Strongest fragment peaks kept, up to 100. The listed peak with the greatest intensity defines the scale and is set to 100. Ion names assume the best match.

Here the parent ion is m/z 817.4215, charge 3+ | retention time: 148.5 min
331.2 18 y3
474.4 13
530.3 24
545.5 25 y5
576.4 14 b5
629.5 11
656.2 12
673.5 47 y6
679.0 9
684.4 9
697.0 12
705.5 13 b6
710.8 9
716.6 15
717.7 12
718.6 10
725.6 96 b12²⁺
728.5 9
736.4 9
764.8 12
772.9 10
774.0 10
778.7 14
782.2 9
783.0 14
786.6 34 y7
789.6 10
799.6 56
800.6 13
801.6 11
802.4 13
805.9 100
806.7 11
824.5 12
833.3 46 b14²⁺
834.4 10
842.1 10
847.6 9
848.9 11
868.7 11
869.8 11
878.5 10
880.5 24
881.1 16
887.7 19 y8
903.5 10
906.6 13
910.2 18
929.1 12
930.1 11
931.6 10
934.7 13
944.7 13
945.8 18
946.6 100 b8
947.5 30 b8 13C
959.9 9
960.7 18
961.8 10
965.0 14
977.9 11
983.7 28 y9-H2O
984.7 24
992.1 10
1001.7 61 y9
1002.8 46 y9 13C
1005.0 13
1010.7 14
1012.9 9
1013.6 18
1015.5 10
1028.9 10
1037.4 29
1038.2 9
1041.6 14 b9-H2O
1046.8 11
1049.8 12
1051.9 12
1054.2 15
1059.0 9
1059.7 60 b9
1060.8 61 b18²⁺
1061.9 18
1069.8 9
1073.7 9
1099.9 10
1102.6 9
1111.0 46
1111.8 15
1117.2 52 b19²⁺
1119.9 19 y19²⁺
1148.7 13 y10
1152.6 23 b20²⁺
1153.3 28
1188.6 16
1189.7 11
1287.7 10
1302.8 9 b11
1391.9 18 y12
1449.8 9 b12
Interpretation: (+26.02)-VSFTDEQLIENFNTLQDVLAK (leaning)

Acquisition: Species: Staphylococcus aureus subsp. aureus str. Newman. The enzyme used for digestion was trypsin. For these spectra the fragmentation method was CID. Low-resolution MS/MS; allow 0.5 m/z on fragment masses.